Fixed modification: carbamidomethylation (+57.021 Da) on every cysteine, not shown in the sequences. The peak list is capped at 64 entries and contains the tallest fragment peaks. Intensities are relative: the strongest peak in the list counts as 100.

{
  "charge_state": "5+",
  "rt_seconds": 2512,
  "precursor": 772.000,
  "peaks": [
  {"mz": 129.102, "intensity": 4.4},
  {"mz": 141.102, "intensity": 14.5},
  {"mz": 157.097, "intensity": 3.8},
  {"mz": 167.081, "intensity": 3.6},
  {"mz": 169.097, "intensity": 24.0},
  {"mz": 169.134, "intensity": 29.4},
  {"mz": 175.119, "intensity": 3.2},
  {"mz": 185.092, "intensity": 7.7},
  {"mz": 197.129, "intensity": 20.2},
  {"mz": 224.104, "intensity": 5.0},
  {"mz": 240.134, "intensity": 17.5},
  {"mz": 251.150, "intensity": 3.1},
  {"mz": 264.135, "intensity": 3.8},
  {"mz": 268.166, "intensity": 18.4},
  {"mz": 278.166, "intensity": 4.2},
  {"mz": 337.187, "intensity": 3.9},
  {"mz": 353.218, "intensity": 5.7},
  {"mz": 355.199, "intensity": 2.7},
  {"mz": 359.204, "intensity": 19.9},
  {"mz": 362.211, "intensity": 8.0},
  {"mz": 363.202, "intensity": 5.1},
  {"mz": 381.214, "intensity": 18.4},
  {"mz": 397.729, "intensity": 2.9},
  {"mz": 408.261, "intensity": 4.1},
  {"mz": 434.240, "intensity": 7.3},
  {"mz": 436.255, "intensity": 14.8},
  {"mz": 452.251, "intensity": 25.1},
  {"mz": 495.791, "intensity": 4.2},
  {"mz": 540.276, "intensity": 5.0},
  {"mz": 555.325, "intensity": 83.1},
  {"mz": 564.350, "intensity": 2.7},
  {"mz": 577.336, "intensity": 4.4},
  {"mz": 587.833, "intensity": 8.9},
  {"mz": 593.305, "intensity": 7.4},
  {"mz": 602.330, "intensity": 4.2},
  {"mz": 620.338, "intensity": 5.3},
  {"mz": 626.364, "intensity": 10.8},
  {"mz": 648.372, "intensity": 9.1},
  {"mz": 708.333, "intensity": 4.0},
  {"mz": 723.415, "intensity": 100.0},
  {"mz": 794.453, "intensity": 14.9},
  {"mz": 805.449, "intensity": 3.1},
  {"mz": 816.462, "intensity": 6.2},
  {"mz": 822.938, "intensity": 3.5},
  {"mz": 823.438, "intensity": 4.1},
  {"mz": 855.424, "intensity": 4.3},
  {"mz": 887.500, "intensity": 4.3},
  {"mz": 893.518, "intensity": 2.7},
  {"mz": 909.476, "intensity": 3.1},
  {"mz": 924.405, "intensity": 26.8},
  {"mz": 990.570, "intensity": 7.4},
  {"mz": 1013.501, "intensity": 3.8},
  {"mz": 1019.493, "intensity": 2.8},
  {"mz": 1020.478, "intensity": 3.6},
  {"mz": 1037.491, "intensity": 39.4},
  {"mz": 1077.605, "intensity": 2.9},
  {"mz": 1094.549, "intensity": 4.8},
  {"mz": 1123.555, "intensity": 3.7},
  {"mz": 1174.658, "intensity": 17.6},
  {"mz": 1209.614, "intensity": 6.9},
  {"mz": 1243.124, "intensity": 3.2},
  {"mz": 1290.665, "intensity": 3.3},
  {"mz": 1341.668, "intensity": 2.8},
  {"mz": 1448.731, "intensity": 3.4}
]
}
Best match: IHENVDTDLPGSLGQSEEKPVPAAPVPSPVAPAPVPSR with an M+1 precursor
Certainty: low, 60%
Lower-ranked matches: IHENVDTDLPGSLGQ(deam)SEEKPVPAAPVPSPVAPAPVPSR - very low, 25%
From protein: Jupiter microtubule associated homolog 1 (JPT1, Q9UK76)
Fragment ions for the first candidate:
175.119  y1 +R
359.204  y3 +PS
555.325  y5 +PV
278.166  y5^2
626.364  y6 +A
723.415  y7 +P
362.211  y7^2
794.453  y8 +A
397.729  y8^2
893.518  y9 +V
990.570  y10 +P
495.791  y10^2
1077.605  y11 +S
1174.658  y12 +P
587.833  y12^2
805.449  y17^2
251.150  b2 +IH
593.305  b5 +ENV
708.333  b6 +D
924.405  b8 +TD
1037.491  b9 +L
1123.555  b21^2
1243.124  b24^2 +PAA
141.102  internal-PA-CO
157.097  internal-PS-CO
167.081  internal-PS-H2O
169.097  internal-PA
169.134  internal-PV-CO
185.092  internal-PS
197.129  internal-PV
240.134  internal-PAA
268.166  internal-LPG
337.187  internal-PAAP
355.199  internal-EKP
381.214  internal-PVPS
436.255  internal-PVPAA
452.251  internal-PSPVA
540.276  internal-PGSLGQ
577.336  internal-PVPSPV

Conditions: Sample from Homo sapiens. Note that fragmentation was by HCD.